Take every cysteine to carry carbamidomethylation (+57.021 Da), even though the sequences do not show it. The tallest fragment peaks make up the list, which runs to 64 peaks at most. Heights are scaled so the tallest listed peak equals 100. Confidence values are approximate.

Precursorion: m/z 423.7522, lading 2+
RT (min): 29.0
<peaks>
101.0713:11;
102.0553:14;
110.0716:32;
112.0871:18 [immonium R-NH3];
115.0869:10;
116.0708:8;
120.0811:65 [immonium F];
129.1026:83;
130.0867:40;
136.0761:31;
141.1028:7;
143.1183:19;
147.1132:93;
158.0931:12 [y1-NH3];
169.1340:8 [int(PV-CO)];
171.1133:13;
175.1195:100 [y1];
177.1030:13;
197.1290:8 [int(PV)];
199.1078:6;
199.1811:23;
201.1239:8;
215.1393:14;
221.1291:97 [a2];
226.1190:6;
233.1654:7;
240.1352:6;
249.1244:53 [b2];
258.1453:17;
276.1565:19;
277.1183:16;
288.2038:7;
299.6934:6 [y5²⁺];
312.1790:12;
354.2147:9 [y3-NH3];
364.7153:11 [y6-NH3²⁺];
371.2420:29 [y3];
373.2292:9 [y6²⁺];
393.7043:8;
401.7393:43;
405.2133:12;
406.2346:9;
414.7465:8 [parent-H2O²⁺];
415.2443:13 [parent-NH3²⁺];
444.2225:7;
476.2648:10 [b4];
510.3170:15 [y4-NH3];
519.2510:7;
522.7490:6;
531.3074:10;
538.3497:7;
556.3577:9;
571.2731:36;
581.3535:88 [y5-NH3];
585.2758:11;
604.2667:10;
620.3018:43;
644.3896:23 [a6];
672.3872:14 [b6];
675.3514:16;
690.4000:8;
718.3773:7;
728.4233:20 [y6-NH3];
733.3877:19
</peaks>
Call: TFARPVR (prob. 0.95)
Mods: none; Chemical formula: C38H63N13O9; Monoisotopic mass: 845.4872 Da; Mass error: +3.2 ppm; Explained intensity: 44%; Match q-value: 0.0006; Protein match: ATP synthase subunit b (Q2F5T4); Residues: 36-42; Precursor neutral mass: 845.490 Da; Order taken from the database: A3-R4, P5-V6

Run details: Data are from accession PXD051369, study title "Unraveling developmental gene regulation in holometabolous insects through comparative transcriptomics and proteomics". Organism: Bombyx mori. The protease used was trypsin. Spectra from Orbitrap Exploris 480, fragmentation method HCD.